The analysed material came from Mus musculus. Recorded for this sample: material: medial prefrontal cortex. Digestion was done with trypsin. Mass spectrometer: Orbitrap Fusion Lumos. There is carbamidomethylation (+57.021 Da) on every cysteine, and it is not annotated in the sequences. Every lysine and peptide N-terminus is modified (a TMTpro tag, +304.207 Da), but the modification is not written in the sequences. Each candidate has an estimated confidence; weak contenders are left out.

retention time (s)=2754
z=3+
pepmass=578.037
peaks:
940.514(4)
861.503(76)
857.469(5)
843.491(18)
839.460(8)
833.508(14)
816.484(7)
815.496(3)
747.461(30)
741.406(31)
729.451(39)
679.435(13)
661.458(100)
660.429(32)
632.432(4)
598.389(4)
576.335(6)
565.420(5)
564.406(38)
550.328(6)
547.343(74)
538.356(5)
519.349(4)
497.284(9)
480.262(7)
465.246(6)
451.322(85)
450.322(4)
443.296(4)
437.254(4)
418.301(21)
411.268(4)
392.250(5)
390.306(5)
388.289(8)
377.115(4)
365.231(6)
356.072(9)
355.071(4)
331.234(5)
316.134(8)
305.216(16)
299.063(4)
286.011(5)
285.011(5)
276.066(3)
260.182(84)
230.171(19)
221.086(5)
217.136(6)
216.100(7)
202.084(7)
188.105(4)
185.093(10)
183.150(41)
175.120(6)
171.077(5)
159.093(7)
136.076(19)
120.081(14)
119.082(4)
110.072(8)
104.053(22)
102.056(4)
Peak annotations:
- 451.322: y1 +K
- 564.406: y2 +I
- 661.458: y3 +P
- 331.234: y3++
- 418.301: b1 +L
- 547.343: b2 +E
- 660.429: b3 +I
- 747.461: b4 +S
- 861.503: b5 +N
- 729.451: b4-H2O
- 843.491: b5-H2O
- 390.306: a1
- 519.349: a2
- 632.432: a3
- 833.508: a5
- 202.084: int(SN)
- 102.056: imm E
- 305.216: whole tag
Likeliest peptide: LEISNPIPIK (0.99)
Modified residues: only the fixed ones
Elemental formula: C68[13C]14H140N14[15N]4O21
Calculated mass: 1731.0792 Da
Intensity explained: 56%
Bond coverage: 8 of 9
Measured neutral mass: 1731.089 Da